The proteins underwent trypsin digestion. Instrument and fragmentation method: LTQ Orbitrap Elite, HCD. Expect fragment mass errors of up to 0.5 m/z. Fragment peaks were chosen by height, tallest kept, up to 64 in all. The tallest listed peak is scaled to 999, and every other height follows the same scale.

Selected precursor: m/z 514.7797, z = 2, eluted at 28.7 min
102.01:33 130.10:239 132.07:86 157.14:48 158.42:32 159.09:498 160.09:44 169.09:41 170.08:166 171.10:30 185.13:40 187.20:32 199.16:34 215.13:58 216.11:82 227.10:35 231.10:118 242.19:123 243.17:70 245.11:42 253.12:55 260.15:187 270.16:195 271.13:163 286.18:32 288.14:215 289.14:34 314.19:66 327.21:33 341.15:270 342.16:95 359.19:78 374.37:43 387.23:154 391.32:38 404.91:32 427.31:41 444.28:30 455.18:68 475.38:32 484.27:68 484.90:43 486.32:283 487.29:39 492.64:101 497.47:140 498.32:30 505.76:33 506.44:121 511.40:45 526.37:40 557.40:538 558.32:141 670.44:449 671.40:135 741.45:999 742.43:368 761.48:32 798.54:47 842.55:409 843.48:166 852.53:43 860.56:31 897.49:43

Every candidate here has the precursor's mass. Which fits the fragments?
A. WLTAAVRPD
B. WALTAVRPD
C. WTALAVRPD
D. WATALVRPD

Answer: C

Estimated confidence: secure, 99%
Peak assignments: {"231.10": "y2", "260.15": "a2", "270.16": "b2-H2O", "288.14": "b2", "341.15": "b3-H2O", "359.19": "b3", "387.23": "y3", "444.28": "a4", "486.32": "y4", "487.29": "y4 M+1", "557.40": "y5", "558.32": "y5 M+1", "670.44": "y6", "671.40": "y6 M+1", "741.45": "y7", "742.43": "y7 M+1", "798.54": "b7", "842.55": "y8", "843.48": "y8 M+1"}